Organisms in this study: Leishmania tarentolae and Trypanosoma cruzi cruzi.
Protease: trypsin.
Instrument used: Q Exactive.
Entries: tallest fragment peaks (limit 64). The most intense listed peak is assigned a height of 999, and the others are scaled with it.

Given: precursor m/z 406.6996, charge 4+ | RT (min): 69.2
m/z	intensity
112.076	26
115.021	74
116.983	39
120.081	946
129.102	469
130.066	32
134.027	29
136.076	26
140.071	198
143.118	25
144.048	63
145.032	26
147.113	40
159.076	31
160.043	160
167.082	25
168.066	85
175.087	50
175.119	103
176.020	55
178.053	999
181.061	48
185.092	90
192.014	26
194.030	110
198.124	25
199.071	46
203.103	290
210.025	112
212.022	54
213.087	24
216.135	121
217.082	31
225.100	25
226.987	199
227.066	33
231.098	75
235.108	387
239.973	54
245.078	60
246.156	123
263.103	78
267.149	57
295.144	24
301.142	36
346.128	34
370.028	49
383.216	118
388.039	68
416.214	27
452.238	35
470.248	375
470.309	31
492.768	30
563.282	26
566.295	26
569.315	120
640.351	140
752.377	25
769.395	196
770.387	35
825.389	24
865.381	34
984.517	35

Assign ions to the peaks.
175.12  y1
246.16  y2
383.22  y3
470.25  y4
569.32  y5
640.35  y6
769.40  y7
984.52  y9
492.77  y9 2+
566.30  y10 2+
231.10  b2
346.13  b3
452.24  y4-H2O
752.38  y7-NH3
213.09  b2-H2O
203.10  a2
416.21  int(SKEA)
120.08  Imm-F

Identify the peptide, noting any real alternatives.
TEDFFSKEAVSHAR
Estimated confidence: 99%